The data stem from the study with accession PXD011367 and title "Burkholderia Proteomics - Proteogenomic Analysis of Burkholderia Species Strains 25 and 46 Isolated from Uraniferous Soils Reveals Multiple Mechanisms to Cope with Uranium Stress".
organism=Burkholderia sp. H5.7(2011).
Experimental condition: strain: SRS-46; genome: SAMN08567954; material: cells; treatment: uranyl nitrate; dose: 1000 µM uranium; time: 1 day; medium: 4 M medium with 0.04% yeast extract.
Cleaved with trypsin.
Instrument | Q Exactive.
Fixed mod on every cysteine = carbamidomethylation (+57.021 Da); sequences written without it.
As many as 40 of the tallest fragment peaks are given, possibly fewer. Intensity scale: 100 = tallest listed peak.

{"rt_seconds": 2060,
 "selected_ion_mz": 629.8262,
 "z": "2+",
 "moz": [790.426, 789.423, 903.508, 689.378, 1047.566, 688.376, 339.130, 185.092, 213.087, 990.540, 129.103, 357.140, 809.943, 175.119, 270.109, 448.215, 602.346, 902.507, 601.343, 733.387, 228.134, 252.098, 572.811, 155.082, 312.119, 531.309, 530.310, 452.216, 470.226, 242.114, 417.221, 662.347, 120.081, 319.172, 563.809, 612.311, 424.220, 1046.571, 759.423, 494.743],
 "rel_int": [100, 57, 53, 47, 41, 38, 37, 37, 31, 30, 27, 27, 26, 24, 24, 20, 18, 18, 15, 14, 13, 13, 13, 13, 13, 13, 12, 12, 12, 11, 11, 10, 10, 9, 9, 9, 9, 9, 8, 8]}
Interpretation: DPGSLTSALNQR
Match confidence: high, 99%
Alternative assignments: none
Formula: C51H87N17O20
Calculated mass: 1257.6313 Da
Precursor mass error: +5.2 ppm
Explained intensity: 45%
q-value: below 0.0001
Observed mass: 1257.638 Da
Residues the ladder does not order: D1-P2, N10-Q11
Identified fragments: {"155.082": "internal-PG", "175.119": "y1", "185.092": "a2", "213.087": "b2", "228.134": "internal-LN", "242.114": "a3", "252.098": "b3-H2O", "270.109": "b3", "339.130": "b4-H2O", "357.140": "b4", "417.221": "y3", "452.216": "b5-H2O", "470.226": "b5", "530.310": "y4", "601.343": "y5", "688.376": "y6", "789.423": "y7", "902.507": "y8"}